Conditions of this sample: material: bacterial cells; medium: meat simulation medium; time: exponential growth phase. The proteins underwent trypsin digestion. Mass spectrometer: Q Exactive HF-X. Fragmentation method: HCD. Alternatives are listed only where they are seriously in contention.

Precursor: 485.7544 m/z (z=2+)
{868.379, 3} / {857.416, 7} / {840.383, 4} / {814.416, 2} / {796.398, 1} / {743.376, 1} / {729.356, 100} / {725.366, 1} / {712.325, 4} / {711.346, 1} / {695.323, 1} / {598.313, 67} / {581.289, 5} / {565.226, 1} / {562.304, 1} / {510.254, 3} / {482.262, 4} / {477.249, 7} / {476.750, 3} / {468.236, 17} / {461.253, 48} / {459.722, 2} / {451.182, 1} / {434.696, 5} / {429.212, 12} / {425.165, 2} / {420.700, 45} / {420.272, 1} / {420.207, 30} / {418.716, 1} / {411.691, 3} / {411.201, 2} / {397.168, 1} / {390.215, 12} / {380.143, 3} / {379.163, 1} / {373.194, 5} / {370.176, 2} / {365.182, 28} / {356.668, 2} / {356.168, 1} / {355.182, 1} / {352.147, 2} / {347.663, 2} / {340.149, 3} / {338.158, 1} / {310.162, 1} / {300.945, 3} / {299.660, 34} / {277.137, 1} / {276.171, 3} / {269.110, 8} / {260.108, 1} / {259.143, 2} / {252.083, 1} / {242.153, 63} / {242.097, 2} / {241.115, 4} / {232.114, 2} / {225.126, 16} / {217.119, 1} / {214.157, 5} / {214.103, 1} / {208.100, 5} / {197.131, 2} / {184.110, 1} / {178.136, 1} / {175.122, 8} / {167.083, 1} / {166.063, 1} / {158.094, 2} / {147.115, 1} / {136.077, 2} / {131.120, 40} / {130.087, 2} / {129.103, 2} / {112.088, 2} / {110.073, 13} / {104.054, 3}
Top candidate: LQMHANTR, near certain
Mods: none
Formula: C39H67N15O12S
Calculated mass: 969.4814 Da
Precursor error: +13.2 ppm
Cleavages seen: 7 of 7
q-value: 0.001
Measured neutral mass: 969.494 Da
Termini: one end was not made by the enzyme
Matched peaks: y1 = 175.122; y2 = 276.171; y3 = 390.215; y4 = 461.253; y5 = 598.313; y5++ = 299.660; y6 = 729.356; y6++ = 365.182; y7 = 857.416; y7++ = 429.212; b2 = 242.153; b3 = 373.194; b4 = 510.254; b5 = 581.289; y1-NH3 = 158.094; y2-NH3 = 259.143; y6-H2O = 711.346; y6-NH3 = 712.325; y6-NH3++ = 356.668; y7-NH3 = 840.383; y7-H2O++ = 420.207; y7-NH3++ = 420.700; b2-NH3 = 225.126; b3-H2O = 355.182; b3-NH3 = 356.168; a2 = 214.157; a4 = 482.262; p-H2O++ = 476.750; int(QM-CO) = 232.114; int(MH-CO) = 241.115; int(QM) = 260.108; int(MH) = 269.110; int(MHA) = 340.149; int(QMH) = 397.168; imm(M) = 104.054; imm(H) = 110.073; imm(R-NH3) = 112.088